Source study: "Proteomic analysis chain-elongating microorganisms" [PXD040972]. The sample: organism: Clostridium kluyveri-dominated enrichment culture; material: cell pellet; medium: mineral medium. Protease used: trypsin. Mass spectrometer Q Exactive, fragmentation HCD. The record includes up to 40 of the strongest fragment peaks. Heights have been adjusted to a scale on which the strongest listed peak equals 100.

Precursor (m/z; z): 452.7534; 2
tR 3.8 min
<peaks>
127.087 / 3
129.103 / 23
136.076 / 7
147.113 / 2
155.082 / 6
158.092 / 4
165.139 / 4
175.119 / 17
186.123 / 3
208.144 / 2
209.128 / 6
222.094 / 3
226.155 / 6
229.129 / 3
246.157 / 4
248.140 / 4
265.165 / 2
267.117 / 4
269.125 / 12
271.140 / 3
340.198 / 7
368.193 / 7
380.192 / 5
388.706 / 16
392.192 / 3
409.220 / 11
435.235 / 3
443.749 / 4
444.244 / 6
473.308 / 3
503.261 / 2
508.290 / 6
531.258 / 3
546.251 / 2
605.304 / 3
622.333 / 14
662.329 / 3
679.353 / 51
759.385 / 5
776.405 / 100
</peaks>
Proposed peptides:
  KPGNVYAR, confident, 99%
Mods: none
Chemical formula: C40H65N13O11
Precursor error: -0.4 ppm
Bond coverage: 7 of 7
Ion assignments:
<peaks>
127.087 / 3 "int. PG-28"
129.103 / 23 "n/a"
136.076 / 7 "imm Y"
147.113 / 2 "n/a"
155.082 / 6 "int. PG"
158.092 / 4 "y1-17"
165.139 / 4 "n/a"
175.119 / 17 "y1"
186.123 / 3 "n/a"
208.144 / 2 "b2-18"
209.128 / 6 "b2-17"
222.094 / 3 "n/a"
226.155 / 6 "b2"
229.129 / 3 "y2-17"
246.157 / 4 "y2"
248.140 / 4 "n/a"
265.165 / 2 "b3-18"
267.117 / 4 "n/a"
269.125 / 12 "int. PGN"
271.140 / 3 "int. GNV"
340.198 / 7 "n/a"
368.193 / 7 "int. PGNV"
380.192 / 5 "b4-17"
388.706 / 16 "y7^2"
392.192 / 3 "y3-17"
409.220 / 11 "y3"
435.235 / 3 "n/a"
443.749 / 4 "prec-18^2"
444.244 / 6 "prec-17^2"
473.308 / 3 "n/a"
503.261 / 2 "n/a"
508.290 / 6 "y4"
531.258 / 3 "int. PGNVY"
546.251 / 2 "n/a"
605.304 / 3 "y5-17"
622.333 / 14 "y5"
662.329 / 3 "y6-17"
679.353 / 51 "y6"
759.385 / 5 "y7-17"
776.405 / 100 "y7"
</peaks>